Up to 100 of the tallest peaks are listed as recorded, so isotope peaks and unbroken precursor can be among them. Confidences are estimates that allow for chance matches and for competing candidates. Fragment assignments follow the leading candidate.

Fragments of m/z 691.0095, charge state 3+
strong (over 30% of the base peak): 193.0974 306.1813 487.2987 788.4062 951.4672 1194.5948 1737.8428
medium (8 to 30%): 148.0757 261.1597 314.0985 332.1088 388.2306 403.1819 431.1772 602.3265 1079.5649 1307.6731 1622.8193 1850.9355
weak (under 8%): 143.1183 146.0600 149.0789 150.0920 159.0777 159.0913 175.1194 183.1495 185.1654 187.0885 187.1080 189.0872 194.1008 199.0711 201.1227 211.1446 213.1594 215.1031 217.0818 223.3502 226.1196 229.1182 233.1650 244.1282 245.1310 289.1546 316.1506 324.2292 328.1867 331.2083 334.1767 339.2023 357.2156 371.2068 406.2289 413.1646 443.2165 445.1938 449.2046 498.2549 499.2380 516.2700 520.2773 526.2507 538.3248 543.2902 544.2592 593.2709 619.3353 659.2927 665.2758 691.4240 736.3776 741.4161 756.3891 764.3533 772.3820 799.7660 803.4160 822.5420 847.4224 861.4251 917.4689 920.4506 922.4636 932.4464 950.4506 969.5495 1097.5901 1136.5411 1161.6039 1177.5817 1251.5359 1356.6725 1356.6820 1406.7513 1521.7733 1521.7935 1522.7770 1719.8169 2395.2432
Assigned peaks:
175.1194	y1
331.2083	y3
388.2306	y4
487.2987	y5
602.3265	y6
788.4062	y7
951.4672	y8
1079.5649	y9
1194.5948	y10
1307.6731	y11
1406.7513	y12
1521.7733	y13
1622.8193	y14
1737.8428	y15
1850.9355	y16
334.1767	b2
449.2046	b3
665.2758	b5
764.3533	b6
371.2068	y4-NH3
1719.8169	y15-H2O
193.0974	a1
306.1813	a2
185.1654	VL-CO internal
187.1080	DV-CO internal
189.0872	DT-CO internal
199.0711	DT-H2O internal
201.1227	ID-CO internal
213.1594	VL internal
215.1031	DV internal
217.0818	DT internal
229.1182	ID internal
244.1282	DK internal
314.0985	DTD-H2O internal
316.1506	TDV internal
328.1867	DVL internal
332.1088	DTD internal
357.2156	LDK internal
431.1772	DTDV internal
443.2165	DVLD internal
445.1938	IDTD internal
520.2773	LDKY internal
593.2709	DKYW internal
159.0913	imm W
194.1008	a1 isotope
245.1310	DK internal isotope
1522.7770	y13 isotope
Peptide call: [Carbamidomethyl]-YIDTDVLDKYWDVGGVR
Confidence: fairly confident
Lower-ranked matches: n/a
Modifications: carbamidomethylation on the N-terminus | Molecular formula: C94H139N23O30 | Share of listed intensity explained: 83% | Cleavages seen: 15 of 16 | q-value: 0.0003 | Precursor neutral mass: 2070.007 Da

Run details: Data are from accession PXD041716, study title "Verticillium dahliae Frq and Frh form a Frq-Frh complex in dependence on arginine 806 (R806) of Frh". This sample is of Verticillium dahliae JR2 origin. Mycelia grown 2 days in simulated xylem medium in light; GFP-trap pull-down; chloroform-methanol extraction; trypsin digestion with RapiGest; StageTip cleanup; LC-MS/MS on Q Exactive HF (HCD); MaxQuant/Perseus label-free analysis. Experimental condition: strain: JR2; material: mycelium; medium: simulated xylem medium; time: 2 days; extract: GFP pull-down eluate. The protease used was trypsin. Which instrument? Q Exactive HF. Where isotope peaks gave a fragment's charge, it was converted to its singly charged m/z.